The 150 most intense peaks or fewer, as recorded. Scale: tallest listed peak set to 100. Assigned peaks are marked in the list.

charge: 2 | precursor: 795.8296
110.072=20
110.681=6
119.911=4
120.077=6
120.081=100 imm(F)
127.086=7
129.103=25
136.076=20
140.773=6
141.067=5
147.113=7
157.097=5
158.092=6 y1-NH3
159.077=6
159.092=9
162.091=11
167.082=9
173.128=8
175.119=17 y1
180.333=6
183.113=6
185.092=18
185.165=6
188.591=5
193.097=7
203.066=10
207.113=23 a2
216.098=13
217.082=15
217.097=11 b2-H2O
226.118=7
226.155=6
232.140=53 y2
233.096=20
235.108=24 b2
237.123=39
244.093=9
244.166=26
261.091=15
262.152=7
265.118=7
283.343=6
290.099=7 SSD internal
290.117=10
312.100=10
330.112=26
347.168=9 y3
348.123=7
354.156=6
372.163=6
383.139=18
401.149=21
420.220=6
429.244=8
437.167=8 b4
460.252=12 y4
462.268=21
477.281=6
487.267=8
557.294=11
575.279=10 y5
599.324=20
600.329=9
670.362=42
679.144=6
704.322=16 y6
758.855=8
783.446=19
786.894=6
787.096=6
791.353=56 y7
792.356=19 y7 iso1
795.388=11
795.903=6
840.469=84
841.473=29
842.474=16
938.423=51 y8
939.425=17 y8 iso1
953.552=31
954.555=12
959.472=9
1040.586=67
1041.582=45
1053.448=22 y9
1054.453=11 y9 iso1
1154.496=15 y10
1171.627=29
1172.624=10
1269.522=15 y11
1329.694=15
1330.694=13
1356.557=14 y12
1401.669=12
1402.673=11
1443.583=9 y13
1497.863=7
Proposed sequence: FSSDTDFSEDLDGR
Posterior probability: 99%
Modified residues: none
Chemical formula: C66H95N17O29
Intensity explained: 33%
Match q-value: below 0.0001
Source protein: Cohesin subunit SA (stag2b, A0A8C4F5E3)
Residues: 21-34
Species: Dicentrarchus labrax
Observed mass: 1589.645 Da
Order taken from the database: none

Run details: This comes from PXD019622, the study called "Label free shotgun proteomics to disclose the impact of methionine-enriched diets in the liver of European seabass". The analysed material came from Dicentrarchus labrax. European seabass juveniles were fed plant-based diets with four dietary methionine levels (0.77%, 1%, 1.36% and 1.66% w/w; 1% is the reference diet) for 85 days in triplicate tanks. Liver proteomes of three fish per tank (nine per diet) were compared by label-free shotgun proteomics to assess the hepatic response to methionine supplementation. Proteins were digested with trypsin. Which instrument? Q Exactive.